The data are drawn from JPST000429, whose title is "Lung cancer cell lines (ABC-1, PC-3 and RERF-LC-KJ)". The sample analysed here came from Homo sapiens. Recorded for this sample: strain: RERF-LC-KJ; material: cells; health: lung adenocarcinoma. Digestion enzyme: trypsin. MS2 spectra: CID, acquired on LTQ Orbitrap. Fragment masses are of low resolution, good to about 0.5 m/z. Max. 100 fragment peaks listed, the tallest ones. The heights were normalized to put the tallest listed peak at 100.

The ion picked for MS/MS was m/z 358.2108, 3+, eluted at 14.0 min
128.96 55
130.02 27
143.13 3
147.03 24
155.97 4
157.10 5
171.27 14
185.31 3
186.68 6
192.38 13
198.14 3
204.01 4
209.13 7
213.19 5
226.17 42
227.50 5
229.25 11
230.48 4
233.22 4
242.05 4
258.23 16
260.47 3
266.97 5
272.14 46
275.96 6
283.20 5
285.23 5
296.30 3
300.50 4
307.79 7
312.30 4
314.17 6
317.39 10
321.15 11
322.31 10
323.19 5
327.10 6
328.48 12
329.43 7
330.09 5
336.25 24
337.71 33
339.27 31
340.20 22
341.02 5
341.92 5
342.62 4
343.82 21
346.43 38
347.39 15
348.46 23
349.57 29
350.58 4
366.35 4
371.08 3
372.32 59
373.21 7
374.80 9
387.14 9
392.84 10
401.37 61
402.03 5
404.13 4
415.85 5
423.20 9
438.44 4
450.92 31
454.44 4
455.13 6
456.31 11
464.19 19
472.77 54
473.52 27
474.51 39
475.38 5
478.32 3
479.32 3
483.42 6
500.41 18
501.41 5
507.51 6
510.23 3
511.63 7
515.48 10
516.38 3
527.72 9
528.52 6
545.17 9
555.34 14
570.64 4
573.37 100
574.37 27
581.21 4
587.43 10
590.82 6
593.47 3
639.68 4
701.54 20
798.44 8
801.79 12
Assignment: RDTTVKPGAK - 99%
Chemical formula: C45H81N15O15; Calculated mass: 1071.6037 Da; Mass error: +6.4 ppm; Intensity explained: 35%; Bonds covered: 6 of 9; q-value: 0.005; Protein match: Anterior gradient protein 2 homolog (AGR2, O95994); Position in protein: 21-30; Species: Homo sapiens; Neutral mass: 1071.611 Da; Termini: one end was not made by the enzyme; Order taken from the database: R1-D2, G8-A9
Peaks accounted for: 147.03 = y1+, 258.23 = y3-NH3+, 272.14 = b2+, 372.32 = y4+, 401.37 = y8++, 456.31 = b4-H2O+, 464.19 = b9++, 474.51 = b4+, 475.38 = b4+ isotope, 500.41 = y5+, 501.41 = y5+ isotope, 555.34 = b5-H2O+, 573.37 = b5+, 574.37 = b5+ isotope, 701.54 = b6+, 798.44 = b7+